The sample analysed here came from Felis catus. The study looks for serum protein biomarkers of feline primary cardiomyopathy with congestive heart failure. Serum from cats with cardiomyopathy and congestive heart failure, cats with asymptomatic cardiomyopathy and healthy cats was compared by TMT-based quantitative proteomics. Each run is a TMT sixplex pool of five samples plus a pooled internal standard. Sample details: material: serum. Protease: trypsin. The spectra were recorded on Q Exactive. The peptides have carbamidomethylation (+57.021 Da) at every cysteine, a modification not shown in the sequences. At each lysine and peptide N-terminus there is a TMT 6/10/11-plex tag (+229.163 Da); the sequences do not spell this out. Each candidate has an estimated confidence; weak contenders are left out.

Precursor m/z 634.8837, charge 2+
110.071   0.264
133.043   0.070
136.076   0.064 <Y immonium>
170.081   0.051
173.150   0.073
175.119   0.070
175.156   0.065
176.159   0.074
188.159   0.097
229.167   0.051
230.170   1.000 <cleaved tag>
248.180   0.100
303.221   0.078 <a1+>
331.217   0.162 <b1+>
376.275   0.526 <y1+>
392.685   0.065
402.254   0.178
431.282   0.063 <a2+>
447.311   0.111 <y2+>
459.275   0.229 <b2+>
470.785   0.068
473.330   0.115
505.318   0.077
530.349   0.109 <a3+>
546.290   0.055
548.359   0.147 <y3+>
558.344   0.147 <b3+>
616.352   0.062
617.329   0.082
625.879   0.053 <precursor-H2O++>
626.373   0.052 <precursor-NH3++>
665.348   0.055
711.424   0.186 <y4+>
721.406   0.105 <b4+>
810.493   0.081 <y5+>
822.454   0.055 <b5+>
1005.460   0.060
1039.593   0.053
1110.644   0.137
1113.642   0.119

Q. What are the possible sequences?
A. TQVYTAK
ID confidence: 0.99
Next best: none close

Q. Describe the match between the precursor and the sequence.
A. From the calculated m/z, 634.8844, an error of -1.1 ppm follows.

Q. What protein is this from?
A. Ig-like domain-containing protein (A0ABI7Y1J8), residues 304 to 310 (not unique: other genes encoding it, 14).

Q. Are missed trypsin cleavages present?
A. Zero missed sites.

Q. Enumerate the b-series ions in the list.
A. b1, b2, b3, b4 and b5.